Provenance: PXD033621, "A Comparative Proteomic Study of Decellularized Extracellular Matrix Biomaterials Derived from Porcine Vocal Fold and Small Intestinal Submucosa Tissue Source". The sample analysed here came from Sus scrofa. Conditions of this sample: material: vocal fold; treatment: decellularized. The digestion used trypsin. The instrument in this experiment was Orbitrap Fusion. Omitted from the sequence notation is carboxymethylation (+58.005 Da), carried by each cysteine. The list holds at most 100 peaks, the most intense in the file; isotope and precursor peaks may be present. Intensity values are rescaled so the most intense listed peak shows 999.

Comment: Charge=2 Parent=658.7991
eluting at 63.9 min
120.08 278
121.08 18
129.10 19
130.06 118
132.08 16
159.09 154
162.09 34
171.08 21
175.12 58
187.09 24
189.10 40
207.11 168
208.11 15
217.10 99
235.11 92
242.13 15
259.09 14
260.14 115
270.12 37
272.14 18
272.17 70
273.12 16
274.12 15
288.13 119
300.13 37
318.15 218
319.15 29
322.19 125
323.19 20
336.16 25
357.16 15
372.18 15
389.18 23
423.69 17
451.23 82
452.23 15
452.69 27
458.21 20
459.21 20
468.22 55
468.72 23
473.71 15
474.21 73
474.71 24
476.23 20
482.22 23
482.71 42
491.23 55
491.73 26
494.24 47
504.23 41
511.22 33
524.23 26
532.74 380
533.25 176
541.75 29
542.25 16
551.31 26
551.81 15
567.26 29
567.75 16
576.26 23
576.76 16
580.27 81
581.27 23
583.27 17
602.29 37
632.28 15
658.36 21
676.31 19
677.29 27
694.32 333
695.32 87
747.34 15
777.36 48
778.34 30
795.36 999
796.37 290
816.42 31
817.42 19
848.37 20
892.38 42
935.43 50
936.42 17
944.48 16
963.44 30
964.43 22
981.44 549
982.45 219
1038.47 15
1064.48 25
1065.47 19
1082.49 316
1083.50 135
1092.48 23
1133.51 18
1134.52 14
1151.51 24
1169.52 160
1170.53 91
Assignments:
mz,ion
795.36,y6
981.44,y7
532.74,y8-H2O 2+
694.32,y5
1082.49,y8
796.37,y6 M+1
120.08,Imm-F
982.45,y7 M+1
318.15,b3-H2O
533.25,y8-H2O 2+ M+1
207.11,a2
1169.52,y9
159.09,Imm-W
1083.50,y8 M+1
322.19,y2
288.13,int(TW)
260.14,int(TW-CO)
217.10,b2-H2O
235.11,b2
1170.53,y9 M+1
695.32,y5 M+1
451.23,y3
580.27,y4
175.12,y1
491.23,y7 2+
777.36,y6-H2O
482.71,y7-NH3 2+
504.23,b4-H2O
270.12,int(TW-H2O)
778.34,y6-NH3
963.44,y7-H2O
541.75,y8 2+
319.15,b3-H2O M+1
677.29,y5-NH3
491.73,y7 2+ M+1
1064.48,y8-H2O
336.16,b3
1151.51,y9-H2O
576.26,y9-H2O 2+
389.18,y6-H2O 2+
482.22,y7-H2O 2+
581.27,y4 M+1
323.19,y2 M+1
676.31,y5-H2O
121.08,Imm-F M+1
576.76,y9-H2O 2+ M+1
542.25,y8 2+ M+1
208.11,a2 M+1
452.23,y3 M+1
259.09,int(EE)
Top candidate: FSTWTNEEFR (confidence 0.99)
Elemental formula: C60H81N15O19
Backbone bonds with an ion: 9 of 9